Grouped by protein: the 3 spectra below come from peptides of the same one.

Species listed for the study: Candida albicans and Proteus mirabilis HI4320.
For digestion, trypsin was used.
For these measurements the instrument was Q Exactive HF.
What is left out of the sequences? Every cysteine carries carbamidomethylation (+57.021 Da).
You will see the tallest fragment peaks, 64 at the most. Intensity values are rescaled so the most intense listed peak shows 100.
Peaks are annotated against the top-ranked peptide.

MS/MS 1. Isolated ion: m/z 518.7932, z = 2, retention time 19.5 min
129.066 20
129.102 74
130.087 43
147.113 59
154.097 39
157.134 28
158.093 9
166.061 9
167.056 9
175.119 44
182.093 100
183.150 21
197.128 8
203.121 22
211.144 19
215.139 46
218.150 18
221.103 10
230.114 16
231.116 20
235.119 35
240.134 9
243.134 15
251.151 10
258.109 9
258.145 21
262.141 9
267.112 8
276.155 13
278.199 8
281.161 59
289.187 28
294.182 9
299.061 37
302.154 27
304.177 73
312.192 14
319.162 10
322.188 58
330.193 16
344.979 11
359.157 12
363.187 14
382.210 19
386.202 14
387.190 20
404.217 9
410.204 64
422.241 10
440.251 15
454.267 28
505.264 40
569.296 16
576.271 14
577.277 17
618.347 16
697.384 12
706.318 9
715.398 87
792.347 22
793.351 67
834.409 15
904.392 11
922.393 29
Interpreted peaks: y_1+ +K = 147.113; y_2+ +E = 276.155; y_3+ +Q = 404.217; y_4+ +T = 505.264; y_5+ +L = 618.347; y_6+ +P = 715.398; b_3+ +AIH = 322.188; y_1-H2O+ = 129.102; y_1-NH3+ = 130.087; y_2-H2O+ = 258.145; y_3-H2O+ = 386.202; y_3-NH3+ = 387.190; y_6-H2O+ = 697.384; b_3-H2O+ = 304.177; a_2+ = 157.134; int. PLT-H2O = 294.182; int. PLT = 312.192; int. TQE = 359.157; int. PLTQ = 440.251; int. PLTQE = 569.296
Peptide matches:
#1 AIHPLTQEK - firm, 99%

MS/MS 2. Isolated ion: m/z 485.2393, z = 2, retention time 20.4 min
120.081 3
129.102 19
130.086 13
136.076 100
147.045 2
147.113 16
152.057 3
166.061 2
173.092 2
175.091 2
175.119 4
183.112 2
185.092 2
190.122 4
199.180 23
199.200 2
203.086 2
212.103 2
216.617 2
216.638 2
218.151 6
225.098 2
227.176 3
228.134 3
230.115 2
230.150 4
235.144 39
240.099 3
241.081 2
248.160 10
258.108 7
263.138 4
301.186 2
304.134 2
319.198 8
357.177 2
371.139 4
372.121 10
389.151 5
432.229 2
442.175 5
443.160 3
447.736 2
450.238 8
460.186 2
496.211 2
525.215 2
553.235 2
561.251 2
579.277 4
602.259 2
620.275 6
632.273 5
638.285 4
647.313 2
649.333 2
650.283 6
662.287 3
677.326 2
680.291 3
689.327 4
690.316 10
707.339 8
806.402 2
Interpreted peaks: y_1+ +K = 147.113; y_2+ +T = 248.160; y_3+ +A = 319.198; y_4+ +M = 450.238; y_5+ +E = 579.277; y_6+ +Q = 707.339; y_7+ +V = 806.402; b_2+ +YV = 263.138; y_1-H2O+ = 129.102; y_1-NH3+ = 130.086; y_2-H2O+ = 230.150; y_3-H2O+ = 301.186; y_4-H2O+ = 432.229; y_4-H2O++ = 216.617; y_6-H2O+ = 689.327; y_6-NH3+ = 690.316; a_2+ = 235.144; int. AT = 173.092; int. MA-CO = 175.091; int. MA = 203.086; int. VQ = 228.134; int. QE-CO = 230.115; int. QE-H2O = 240.099; int. QE = 258.108; int. MAT = 304.134; int. VQE = 357.177; int. QEM-H2O = 371.139; int. QEM = 389.151; int. QEMA = 460.186; immonium Y = 136.076
Peptide matches:
#1 YVQEMATK - firm, 99%

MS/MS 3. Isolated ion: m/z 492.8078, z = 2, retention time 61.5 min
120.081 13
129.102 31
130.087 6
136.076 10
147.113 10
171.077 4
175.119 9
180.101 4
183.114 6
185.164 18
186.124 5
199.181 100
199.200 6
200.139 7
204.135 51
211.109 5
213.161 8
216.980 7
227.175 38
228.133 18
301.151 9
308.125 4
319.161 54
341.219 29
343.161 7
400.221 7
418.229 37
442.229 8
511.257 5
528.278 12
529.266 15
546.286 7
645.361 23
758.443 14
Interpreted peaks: y_1+ +K = 147.113; y_2+ +G = 204.135; y_3+ +N(+0.98) = 319.161; y_4+ +V = 418.229; y_5+ +Q = 546.286; y_6+ +V = 645.361; y_7+ +I = 758.443; b_2+ +LI = 227.175; y_1-H2O+ = 129.102; y_1-NH3+ = 130.087; y_2-H2O+ = 186.124; y_3-H2O+ = 301.151; y_4-H2O+ = 400.221; y_5-NH3+ = 529.266; a_2+ = 199.181; int. IV-CO = 185.164; int. VQ-CO = 200.139; int. IV = 213.161; int. VQ = 228.133; int. IVQ = 341.219; int. QVN(+0.98) = 343.161; int. VQVN(+0.98) = 442.229
Peptide matches:
#1 LIIVQVN(+0.98)GK - firm, 99%

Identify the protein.
Leucine--tRNA ligase (leuS, B4EV14, Proteus mirabilis).

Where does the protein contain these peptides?
AIHPLTQEK (309-317), LIIVQVNGK (801-809), YVQEMATK (824-831).

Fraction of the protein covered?
Of the 860 residues in the protein, the peptides cover 26, or 3%.